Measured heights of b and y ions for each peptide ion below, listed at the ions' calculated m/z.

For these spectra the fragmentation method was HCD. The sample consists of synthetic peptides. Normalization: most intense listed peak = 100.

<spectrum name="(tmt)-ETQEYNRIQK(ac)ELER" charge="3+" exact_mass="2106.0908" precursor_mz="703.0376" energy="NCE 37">
<masses>175.119 304.162 359.213 417.246 460.260 575.788 588.319 632.330 695.875 696.359 716.394 717.362 760.397 781.412 824.426 844.452 845.934 874.950 880.425 902.476 957.536 966.997 994.468 1391.712</masses>
<heights>100 7 20 24 10 15 21 3 17 21 14 34 3 13 5 16 29 14 7 8 14 15 5 2</heights>
<annotation>"y1" "y2" "b1" "y3" "b2" "b7(2+)" "b3" "b8(2+)" "y10(2+)" "b9(2+)" "y5" "b4" "y11(2+)" "b10(2+)" "y12(2+)" "y6" "b11(2+)" "y13(2+)" "b5" "b12(2+)" "y7" "b13(2+)" "b6" "b9"</annotation>
</spectrum>

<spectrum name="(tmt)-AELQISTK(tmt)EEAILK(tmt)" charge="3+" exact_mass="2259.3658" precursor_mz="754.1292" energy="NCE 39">
<masses>301.207 376.276 430.250 489.360 543.334 602.444 644.916 665.411 671.393 673.481 695.440 729.932 738.956 784.477 794.453 795.498 802.524 829.972 859.527 871.509 886.514 916.069 931.566 943.056 980.590</masses>
<heights>45 100 89 67 42 27 15 19 80 30 11 28 33 38 47 23 23 52 15 14 26 16 18 11 11</heights>
<annotation>"b1" "y1" "b2" "y2" "b3" "y3" "y7(2+)" "b8(2+)" "b4" "y4" "y8(2+)" "b9(2+)" "y9(2+)" "b5" "b10(2+)" "y10(2+)" "y5" "b11(2+)" "y11(2+)" "b6" "b12(2+)" "y12(2+)" "y6" "b13(2+)" "y13(2+)"</annotation>
</spectrum>

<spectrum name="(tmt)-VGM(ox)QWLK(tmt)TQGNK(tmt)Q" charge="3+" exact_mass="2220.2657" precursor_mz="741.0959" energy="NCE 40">
<masses>147.076 329.239 386.260 504.334 533.295 618.377 631.385 659.391 661.354 675.399 687.927 773.944 780.967 803.457 844.996 904.505 947.024 960.517 1261.763 1374.847</masses>
<heights>7 100 57 38 10 24 25 21 11 83 25 6 32 56 22 83 6 7 14 8</heights>
<annotation>"y1" "b1" "b2" "y2" "b3" "y3" "y7(2+)" "b7(2+)" "b4" "y4" "y8(2+)" "b9(2+)" "y9(2+)" "y5" "y10(2+)" "y6" "y12(2+)" "b6" "y7" "y8"</annotation>
</spectrum>

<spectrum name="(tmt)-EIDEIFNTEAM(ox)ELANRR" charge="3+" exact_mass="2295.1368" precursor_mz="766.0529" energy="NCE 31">
<masses>175.119 315.196 359.213 488.753 587.324 716.366 829.450 855.417 976.519 1090.562</masses>
<heights>25 38 25 25 50 100 75 12 38 12</heights>
<annotation>"y1" "y5(2+)" "b1" "y8(2+)" "b3" "b4" "b5" "y14(2+)" "b6" "b7"</annotation>
</spectrum>